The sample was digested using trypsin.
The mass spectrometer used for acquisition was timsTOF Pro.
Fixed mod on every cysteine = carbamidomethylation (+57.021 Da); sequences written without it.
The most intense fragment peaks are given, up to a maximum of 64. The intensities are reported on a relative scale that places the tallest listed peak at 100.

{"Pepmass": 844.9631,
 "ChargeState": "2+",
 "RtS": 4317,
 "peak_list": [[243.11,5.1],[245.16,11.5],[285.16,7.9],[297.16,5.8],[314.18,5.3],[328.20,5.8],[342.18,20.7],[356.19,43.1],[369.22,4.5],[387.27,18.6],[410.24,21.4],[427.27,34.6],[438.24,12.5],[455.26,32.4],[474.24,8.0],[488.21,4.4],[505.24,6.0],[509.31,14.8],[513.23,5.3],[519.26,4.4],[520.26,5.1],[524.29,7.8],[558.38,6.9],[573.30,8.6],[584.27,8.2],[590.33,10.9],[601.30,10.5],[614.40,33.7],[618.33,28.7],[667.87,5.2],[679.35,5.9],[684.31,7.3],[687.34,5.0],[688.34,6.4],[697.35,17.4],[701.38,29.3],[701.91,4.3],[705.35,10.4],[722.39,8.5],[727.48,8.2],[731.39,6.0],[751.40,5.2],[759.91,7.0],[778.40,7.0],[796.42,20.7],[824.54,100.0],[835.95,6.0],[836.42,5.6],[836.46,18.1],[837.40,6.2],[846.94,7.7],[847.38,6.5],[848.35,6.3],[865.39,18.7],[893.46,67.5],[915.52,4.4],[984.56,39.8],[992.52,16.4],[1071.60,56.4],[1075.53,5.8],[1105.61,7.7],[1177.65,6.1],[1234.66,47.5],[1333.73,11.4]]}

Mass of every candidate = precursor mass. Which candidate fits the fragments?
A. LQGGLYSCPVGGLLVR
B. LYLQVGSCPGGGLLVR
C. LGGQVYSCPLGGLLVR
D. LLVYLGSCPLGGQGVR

The answer is C, LGGQVYSCPLGGLLVR. How many b and y ions does each candidate match? 5 for A, 3 for B, 16 for C and 1 for D.

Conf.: 99%
Fragment matches: 243.11 -> internal-GGQ, 285.16 -> internal-GQV, 328.20 -> a(4), 342.18 -> internal-GGQV, 356.19 -> b(4), 387.27 -> y(3), 427.27 -> a(5), 438.24 -> b(5)-NH3, 455.26 -> b(5), 590.33 -> a(6), 601.30 -> b(6)-NH3, 614.40 -> y(6), 618.33 -> b(6), 687.34 -> b(7)-H2O, 705.35 -> b(7), 722.39 -> y(13)-H2O²⁺, 727.48 -> y(7), 731.39 -> y(13)²⁺, 751.40 -> y(14)-NH3²⁺, 759.91 -> y(14)²⁺, 824.54 -> y(8), 835.95 -> p-H2O²⁺, 836.46 -> p-NH3²⁺, 847.38 -> b(8)-H2O, 848.35 -> b(8)-NH3, 865.39 -> b(8), 984.56 -> y(9), 1071.60 -> y(10), 1075.53 -> b(10), 1234.66 -> y(11), 1333.73 -> y(12)